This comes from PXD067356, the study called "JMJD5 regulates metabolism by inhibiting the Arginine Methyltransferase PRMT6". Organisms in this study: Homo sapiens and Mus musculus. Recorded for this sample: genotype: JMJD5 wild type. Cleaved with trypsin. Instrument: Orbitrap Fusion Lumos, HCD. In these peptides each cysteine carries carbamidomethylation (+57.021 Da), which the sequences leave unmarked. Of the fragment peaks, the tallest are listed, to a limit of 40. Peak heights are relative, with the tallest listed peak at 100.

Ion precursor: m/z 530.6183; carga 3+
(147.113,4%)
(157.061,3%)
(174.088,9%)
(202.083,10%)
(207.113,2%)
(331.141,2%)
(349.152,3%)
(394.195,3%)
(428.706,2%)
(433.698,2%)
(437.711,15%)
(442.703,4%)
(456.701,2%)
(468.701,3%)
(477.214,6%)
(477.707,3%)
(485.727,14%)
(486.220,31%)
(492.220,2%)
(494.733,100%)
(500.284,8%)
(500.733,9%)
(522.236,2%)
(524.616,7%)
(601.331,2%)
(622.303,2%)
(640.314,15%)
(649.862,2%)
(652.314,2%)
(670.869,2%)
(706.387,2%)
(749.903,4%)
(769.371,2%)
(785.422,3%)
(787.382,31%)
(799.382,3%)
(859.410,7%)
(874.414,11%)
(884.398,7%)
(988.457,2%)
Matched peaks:
ion	m/z
y4	500.284
b7-NH3	859.410
precursor-H2O³⁺	524.616
y1	147.113
y5	601.331
y11²⁺	649.862
Ranked matches: {"QYLRNSNLTPQQK": 0.90}
Formula: C68H112N22O22 | Precursor mass error: +0.6 ppm | Explained intensity: 8% | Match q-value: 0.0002 | Protein: Meiosis-specific coiled-coil domain-containing protein MEIOC (MEIOC, A2RUB1) | Organism: Homo sapiens | Neutral mass: 1588.833 Da | Order not fixed by the main ion series: Q1-Y2, L3-L8, P10-Q12